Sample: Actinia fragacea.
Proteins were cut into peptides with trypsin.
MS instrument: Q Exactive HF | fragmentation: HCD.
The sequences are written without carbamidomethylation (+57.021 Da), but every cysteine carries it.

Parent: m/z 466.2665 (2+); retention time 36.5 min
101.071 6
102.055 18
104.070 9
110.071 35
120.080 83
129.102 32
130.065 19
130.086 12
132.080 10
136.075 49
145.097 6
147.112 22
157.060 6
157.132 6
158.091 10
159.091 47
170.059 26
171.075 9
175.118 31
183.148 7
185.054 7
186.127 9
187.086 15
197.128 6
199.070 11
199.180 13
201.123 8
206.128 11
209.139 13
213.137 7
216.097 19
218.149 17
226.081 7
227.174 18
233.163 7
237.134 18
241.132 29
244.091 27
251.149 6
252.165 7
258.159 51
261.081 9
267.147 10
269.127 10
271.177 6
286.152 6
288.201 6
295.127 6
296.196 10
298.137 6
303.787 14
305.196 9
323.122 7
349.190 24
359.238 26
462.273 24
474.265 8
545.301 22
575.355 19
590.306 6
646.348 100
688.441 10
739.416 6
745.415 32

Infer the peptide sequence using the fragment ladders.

The precursor at m/z 466.2665, charge 2+, has a neutral mass of 930.518 Da.

y ladder as read from the C-terminus, with water plus a proton (19.018) as the base:
y1 147.112: +128.094 = K
y2 218.149: +71.037 = A
y3 349.190: +131.041 = M
y4 462.273: +113.083 = L/I
y5 575.355: +113.082 = L/I
y6 688.441: +113.086 = L/I
From the final y ion to the whole peptide (MH+): 243.08 = a gap, perhaps D + Q, or E + N, or G + W

Sequence with mass gaps: (243.08 Da)LLLMAK. Each L may be isoleucine.

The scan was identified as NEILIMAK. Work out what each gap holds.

The gap of 243.08 is NE, calculated 243.086.
Total: 930.521 Da calculated, 930.518 Da from the precursor.

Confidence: 99%
Matched peaks: 102.055 (imm(E)); 129.102 (y1-H2O); 130.086 (y1-NH3); 147.112 (y1); 201.123 (y2-NH3); 216.097 (a2); 218.149 (y2); 226.081 (b2-H2O); 244.091 (b2); 349.190 (y3); 462.273 (y4); 575.355 (y5); 688.441 (y6)